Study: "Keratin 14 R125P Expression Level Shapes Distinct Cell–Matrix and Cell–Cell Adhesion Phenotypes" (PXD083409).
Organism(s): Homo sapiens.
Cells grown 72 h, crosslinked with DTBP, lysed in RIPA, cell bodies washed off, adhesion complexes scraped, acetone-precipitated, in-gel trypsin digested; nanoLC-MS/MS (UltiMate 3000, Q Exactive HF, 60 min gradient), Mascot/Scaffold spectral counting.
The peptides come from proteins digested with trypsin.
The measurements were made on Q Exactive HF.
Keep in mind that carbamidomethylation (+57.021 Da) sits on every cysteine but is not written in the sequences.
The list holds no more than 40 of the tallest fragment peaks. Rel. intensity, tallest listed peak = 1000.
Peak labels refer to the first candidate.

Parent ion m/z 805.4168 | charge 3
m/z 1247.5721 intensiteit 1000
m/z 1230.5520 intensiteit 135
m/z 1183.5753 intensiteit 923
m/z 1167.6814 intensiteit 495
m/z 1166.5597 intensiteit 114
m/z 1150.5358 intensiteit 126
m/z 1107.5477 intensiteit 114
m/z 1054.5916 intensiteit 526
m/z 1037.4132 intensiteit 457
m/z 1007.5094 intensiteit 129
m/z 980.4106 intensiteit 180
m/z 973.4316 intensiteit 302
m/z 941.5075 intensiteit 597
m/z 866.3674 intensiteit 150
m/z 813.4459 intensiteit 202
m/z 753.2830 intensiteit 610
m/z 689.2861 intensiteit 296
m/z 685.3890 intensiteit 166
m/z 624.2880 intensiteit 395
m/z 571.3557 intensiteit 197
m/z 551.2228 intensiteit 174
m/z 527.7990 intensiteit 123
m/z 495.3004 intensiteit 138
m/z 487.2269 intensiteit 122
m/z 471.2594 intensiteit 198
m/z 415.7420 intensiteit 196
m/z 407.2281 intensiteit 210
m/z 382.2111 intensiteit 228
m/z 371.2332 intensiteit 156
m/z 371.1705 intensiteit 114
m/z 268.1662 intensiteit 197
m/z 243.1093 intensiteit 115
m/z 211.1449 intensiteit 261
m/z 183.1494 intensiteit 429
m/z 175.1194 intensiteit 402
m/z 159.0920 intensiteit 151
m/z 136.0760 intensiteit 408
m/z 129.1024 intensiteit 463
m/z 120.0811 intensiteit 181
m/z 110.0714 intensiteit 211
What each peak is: 175.1194 is y1; 183.1494 is int(LP-CO); 211.1449 is int(LP); 243.1093 is int(NQ); 268.1662 is int(PLG); 371.1705 is int(NQQ); 371.2332 is b3; 382.2111 is int(PLGN); 407.2281 is b7++; 471.2594 is b8++; 487.2269 is y4-CH4SO; 527.7990 is b9++; 551.2228 is y4; 624.2880 is y11++; 685.3890 is b6; 689.2861 is y6-CH4SO; 753.2830 is y6; 813.4459 is b7; 866.3674 is y7; 941.5075 is b8; 973.4316 is y9-CH4SO; 980.4106 is y8; 1054.5916 is b9; 1167.6814 is b10; 1183.5753 is y11-CH4SO; 1230.5520 is y11-NH3; 1247.5721 is y11
Best candidate: KIESINQQLLPLGNISDNM(+15.99)DR
Confidence in the match: 0.99
Formula: C101H172N30O36S
Monoisotopic mass: 2413.2271 Da
Precursor error: +0.6 ppm
Intensity explained: 75%
Protein: Laminin subunit alpha-3 (LAMA3, Q16787)